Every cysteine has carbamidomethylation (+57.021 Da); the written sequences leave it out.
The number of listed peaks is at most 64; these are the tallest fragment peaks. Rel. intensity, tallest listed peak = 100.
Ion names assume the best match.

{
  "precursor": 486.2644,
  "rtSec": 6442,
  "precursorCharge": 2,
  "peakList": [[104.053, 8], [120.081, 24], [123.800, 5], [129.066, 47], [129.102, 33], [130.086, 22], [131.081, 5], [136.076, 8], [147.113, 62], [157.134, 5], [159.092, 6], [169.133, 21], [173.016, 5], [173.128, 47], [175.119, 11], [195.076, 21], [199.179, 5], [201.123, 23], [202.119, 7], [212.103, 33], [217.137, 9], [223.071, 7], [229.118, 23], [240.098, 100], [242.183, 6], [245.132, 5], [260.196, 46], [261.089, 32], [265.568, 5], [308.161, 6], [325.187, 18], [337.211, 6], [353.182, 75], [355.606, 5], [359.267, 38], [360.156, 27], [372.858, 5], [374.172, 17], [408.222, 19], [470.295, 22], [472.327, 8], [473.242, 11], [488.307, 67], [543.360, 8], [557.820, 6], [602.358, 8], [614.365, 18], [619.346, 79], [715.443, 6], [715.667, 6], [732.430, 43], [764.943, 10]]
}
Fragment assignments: M immonium = 104.053, y1-H2O = 129.102, y1-NH3 = 130.086, y1 = 147.113, int EV-CO = 201.123, a2 = 212.103, int LM-CO = 217.137, b2-NH3 = 223.071, int EV = 229.118, b2 = 240.098, int LM = 245.132, y2 = 260.196, int ME = 261.089, a3 = 325.187, b3 = 353.182, y3 = 359.267, int MEV = 360.156, int LME = 374.172, y4-H2O = 470.295, int LMEV = 473.242, y4 = 488.307, y5 = 619.346, y6 = 732.430
Sequence: (-17.03)-QQLMEVLK
Probability correct: 99%
Close rivals: none
Calculated mass: 970.5158 Da | Error: -1.5 ppm | Matched intensity: 70% | Cleavages seen: 6 of 7 | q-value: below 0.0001 | Species: Mus musculus | Neutral mass: 970.514 Da

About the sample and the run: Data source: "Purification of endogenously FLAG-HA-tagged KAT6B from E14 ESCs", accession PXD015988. The sample derives from Mus musculus. Sample conditions: strain: E14 embryonic stem cells; material: nuclear extract; genotype: endogenous N-terminal FLAG-HA-tagged Kat6b; treatment: FLAG affinity purification, bait KAT6B; extract: anti-FLAG pull-down eluate, in-gel trypsin digest. Digestion of the proteins employed trypsin. The spectra come from Orbitrap Fusion Lumos, and fragmentation was by HCD.